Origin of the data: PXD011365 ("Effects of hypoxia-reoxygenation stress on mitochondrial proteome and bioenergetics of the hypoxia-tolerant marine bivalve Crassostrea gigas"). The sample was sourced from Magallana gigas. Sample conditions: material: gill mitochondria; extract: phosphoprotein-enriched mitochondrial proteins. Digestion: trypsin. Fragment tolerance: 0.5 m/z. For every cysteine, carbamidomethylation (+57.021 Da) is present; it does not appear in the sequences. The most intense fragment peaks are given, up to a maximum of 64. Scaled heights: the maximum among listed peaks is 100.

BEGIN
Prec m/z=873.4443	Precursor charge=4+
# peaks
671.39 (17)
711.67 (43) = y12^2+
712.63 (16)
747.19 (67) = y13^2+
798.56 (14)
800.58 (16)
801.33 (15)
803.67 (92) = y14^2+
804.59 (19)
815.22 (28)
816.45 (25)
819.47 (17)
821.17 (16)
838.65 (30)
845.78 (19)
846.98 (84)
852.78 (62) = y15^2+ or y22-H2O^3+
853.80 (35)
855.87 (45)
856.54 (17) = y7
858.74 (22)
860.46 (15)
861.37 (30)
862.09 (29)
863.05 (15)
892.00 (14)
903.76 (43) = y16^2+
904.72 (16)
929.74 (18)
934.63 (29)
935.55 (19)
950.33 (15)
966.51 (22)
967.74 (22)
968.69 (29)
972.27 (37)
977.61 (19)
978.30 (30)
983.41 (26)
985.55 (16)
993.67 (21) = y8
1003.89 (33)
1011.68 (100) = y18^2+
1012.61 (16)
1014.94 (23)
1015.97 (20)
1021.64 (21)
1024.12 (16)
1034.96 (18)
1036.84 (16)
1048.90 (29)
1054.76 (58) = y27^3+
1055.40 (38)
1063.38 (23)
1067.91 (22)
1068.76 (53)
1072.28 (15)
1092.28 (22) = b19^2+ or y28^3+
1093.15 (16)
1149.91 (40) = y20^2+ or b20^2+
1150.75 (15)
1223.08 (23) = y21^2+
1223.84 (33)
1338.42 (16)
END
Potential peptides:
- DTLTEEQTQFYISETVLAIDSIHNLGFIHR (99%)
Molecular formula: C156H240N40O51
Calculated mass: 3489.7416 Da
Intensity explained: 32%
Backbone bonds with an ion: 9 of 29
Order not fixed by the main ion series: D1-L3, T4-Q9, F10-I12, S13-E14, T15-V16, I19-I22, N24-R30